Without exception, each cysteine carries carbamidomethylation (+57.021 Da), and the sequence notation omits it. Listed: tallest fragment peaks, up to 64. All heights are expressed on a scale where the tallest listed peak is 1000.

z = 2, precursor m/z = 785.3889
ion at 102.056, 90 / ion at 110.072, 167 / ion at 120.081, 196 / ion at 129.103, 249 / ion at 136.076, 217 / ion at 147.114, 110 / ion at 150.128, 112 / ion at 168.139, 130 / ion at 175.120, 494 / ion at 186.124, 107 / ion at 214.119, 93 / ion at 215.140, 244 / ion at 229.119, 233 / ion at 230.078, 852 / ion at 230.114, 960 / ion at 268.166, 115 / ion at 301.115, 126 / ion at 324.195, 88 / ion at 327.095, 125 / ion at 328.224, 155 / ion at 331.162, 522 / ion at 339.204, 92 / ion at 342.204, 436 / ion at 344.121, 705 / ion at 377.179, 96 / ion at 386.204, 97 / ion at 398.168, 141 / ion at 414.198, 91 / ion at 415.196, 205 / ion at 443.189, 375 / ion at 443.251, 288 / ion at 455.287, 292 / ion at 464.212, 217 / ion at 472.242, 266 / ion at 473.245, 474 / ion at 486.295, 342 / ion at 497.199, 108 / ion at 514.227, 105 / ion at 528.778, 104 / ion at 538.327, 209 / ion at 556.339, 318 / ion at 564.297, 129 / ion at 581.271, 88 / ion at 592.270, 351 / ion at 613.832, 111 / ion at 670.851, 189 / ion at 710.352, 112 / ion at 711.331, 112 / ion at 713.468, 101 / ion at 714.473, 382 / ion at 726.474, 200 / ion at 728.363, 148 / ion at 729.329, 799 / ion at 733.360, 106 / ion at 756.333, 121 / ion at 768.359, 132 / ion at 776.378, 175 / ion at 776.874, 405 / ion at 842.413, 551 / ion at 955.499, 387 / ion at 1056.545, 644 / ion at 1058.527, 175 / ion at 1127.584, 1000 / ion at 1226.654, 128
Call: NDNVATLLHQSSDR [99%]
Chemical formula: C63H104N22O25
Monoisotopic mass: 1568.7543 Da
Intensity explained: 56%
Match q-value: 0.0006
Protein match: Myosin-10 (MYH10, P35580)
Residues: 600-613
Taxon: Homo sapiens
Observed mass: 1568.763 Da
Order not fixed by the main ion series: N1-D2, S12-D13
Assignments: 110.072 Imm-H, 175.120 y1+, 186.124 int NV-CO, 214.119 int NV, 215.140 int TL, 230.078 b2+, 327.095 b3-NH3+, 328.224 int TLL, 344.121 b3+, 377.179 y3+, 386.204 int NVAT, 415.196 a4+, 443.189 b4+, 464.212 y4+, 497.199 b5-NH3+, 514.227 b5+, 528.778 y9++, 564.297 y10++, 592.270 y5+, 613.832 y11++, 670.851 y12++, 710.352 b7-H2O+, 711.331 b7-NH3+, 728.363 b7+, 729.329 y6+, 776.378 parent-H2O++, 776.874 parent-NH3++, 842.413 y7+, 955.499 y8+, 1056.545 y9+, 1127.584 y10+, 1226.654 y11+

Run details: The sample was prepared from Homo sapiens. The sample: strain: SK-MEL-103; material: cells; treatment: bait: FLAG-S-NRAS Q61R; extract: tandem affinity purification (anti-FLAG then S-protein). Proteins were subjected to digestion with trypsin. Precursors were fragmented using HCD; instrument: Q Exactive.